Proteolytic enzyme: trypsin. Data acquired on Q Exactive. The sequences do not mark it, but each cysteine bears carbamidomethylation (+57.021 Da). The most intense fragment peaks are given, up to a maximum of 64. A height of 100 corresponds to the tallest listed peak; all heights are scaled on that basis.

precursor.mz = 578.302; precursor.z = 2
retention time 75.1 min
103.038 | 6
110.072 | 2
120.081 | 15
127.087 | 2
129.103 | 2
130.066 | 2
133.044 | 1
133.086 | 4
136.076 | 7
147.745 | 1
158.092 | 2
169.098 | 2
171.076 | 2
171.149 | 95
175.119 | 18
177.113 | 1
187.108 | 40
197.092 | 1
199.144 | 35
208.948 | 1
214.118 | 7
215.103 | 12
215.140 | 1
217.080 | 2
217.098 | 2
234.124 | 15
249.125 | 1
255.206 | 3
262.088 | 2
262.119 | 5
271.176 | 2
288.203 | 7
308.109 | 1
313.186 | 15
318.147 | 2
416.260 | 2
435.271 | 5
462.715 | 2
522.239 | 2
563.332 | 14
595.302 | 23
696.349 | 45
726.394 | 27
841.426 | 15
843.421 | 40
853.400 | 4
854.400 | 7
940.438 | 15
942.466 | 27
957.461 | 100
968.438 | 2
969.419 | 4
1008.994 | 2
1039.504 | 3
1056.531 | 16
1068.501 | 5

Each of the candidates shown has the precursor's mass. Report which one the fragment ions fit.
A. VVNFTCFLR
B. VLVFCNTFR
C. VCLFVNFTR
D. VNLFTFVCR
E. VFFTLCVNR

A, which is VVNFTCFLR. Matched b and y ions: 10 for A, 2 for B, 2 for C, 3 for D and 2 for E.

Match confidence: 0.99
Peak labels:
120.081	immonium F
133.044	immonium C(cam)
158.092	y1-NH3
171.149	a2
175.119	y1
199.144	b2
214.118	internal VN
234.124	internal NF-CO
249.125	internal FT
262.088	internal TC
262.119	internal NF
271.176	y2-NH3
288.203	y2
313.186	b3
435.271	y3
522.239	internal TCFL
595.302	y4
696.349	y5
843.421	y6
940.438	y7-NH3
957.461	y7
1039.504	y8-NH3
1056.531	y8
Another precursor seems to contribute: DVTDYFQIR/2 at m/z 578.78, with b2 215.103, y3 416.260, y4 563.332, y5 726.394, y7 942.466